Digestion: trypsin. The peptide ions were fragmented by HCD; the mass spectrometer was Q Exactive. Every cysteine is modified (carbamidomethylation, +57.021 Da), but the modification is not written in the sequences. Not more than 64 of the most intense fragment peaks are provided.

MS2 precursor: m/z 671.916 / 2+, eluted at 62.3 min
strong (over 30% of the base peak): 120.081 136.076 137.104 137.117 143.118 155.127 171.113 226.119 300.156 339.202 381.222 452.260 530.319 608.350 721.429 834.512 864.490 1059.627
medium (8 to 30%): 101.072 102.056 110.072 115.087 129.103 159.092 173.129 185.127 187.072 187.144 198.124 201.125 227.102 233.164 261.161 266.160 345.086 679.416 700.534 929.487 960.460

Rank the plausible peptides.
GLLPQLLGVAPEK(+8.01), probability 99%

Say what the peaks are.
101.072	imm Q
102.056	imm E
137.117	y1-H2O
143.118	a2
155.127	y1
171.113	b2
198.124	int. PQ-CO
226.119	int. PQ
227.102	int. PE
266.160	y2-H2O
339.202	int. LPQ
381.222	y3
452.260	y4
530.319	y10^2+
608.350	y6
721.429	y7
834.512	y8
1059.627	y10

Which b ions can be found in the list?
b2.

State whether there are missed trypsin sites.
Missed sites: 0.

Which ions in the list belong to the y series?
y1, y3, y4, y6, y7, y8 and y10.

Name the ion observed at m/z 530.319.
m/z 530.319: y10^2+, the last 10 residues (PQLLGVAPEK), charge 2+.